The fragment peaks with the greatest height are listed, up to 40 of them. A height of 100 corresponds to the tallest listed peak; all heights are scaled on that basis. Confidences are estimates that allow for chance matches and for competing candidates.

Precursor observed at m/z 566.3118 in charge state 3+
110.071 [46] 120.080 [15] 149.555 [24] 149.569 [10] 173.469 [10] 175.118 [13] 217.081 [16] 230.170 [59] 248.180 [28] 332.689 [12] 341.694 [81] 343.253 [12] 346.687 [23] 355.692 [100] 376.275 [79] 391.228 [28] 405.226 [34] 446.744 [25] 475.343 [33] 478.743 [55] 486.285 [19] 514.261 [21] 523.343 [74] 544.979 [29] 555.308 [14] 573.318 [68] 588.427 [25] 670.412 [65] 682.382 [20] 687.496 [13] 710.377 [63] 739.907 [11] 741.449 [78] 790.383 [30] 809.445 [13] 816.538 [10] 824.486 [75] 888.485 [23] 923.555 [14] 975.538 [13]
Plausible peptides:
1. [TMT6plex]-QQSHVM[Oxidation]AFFK[TMT6plex], probability 99%
Molecular formula: C72[13C]8H123N17[15N]2O19S
Monoisotopic mass: 1695.9172 Da
Precursor error: -2.2 ppm
Share of listed intensity explained: 71%
Cleavages seen: 8 of 9
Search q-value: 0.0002
Protein: NADH-ubiquinone oxidoreductase B14 subunit-like protein (CTHT_0023140, G0S4Q3)
Precursor neutral mass: 1695.914 Da
Fragment annotation:
ion	m/z
imm. H	110.071
imm. F	120.080
tag ion	230.170
b4-H2O++	346.687
b4++	355.692
y1+	376.275
b5++	405.226
b6++	478.743
b2+	486.285
b7++	514.261
y2+	523.343
prec-CH4SO+++	544.979
b3-H2O+	555.308
b3+	573.318
y3+	670.412
a4+	682.382
b4+	710.377
y4+	741.449
b5+	809.445
y5-CH4SO+	824.486
y5+	888.485
y6-CH4SO+	923.555

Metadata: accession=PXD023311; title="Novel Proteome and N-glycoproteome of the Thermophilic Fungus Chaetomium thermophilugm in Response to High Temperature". Origin (species): Thermochaetoides thermophila. The sample: strain: CGMCC 3.17990; material: mycelium; medium: CCM medium; time: 3 days growth; temperature: 30, 50 and 55 °C mixed in one TMT set; fraction: 3. Cleavage enzyme: trypsin. Instrument: Q Exactive Plus; fragmentation: HCD.